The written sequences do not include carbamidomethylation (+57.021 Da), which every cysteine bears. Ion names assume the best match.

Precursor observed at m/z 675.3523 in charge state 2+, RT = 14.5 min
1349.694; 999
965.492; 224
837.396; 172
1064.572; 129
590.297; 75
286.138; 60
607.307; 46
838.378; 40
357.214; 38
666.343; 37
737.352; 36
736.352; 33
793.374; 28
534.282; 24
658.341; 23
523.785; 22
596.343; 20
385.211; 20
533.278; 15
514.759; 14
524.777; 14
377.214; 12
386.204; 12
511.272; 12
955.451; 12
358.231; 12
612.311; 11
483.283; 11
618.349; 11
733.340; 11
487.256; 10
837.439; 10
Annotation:
286.138,b3
357.214,a4
377.214,y3
385.211,b4
523.785,y9-H2O²⁺
590.297,y10²⁺
596.343,b6-H2O
607.307,y5
666.343,p-H2O²⁺
736.352,y6
837.396,y7
965.492,y8
1064.572,y9
1349.694,p
Peptide: GIDVKTETETTR
Est. probability: 0.99
Lower-ranked matches: none
Mods: none
Molecular formula: C55H96N16O23
Calculated mass: 1348.6834 Da
Cleavages seen: 7 of 11

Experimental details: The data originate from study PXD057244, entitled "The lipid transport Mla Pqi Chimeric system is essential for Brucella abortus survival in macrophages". This one is from Brucella abortus. The sample: material: cell lysate; extract: Strep-tag affinity pull-down of MpcA (MagStrep XT beads). Digestion enzyme: trypsin. The data come from timsTOF Pro.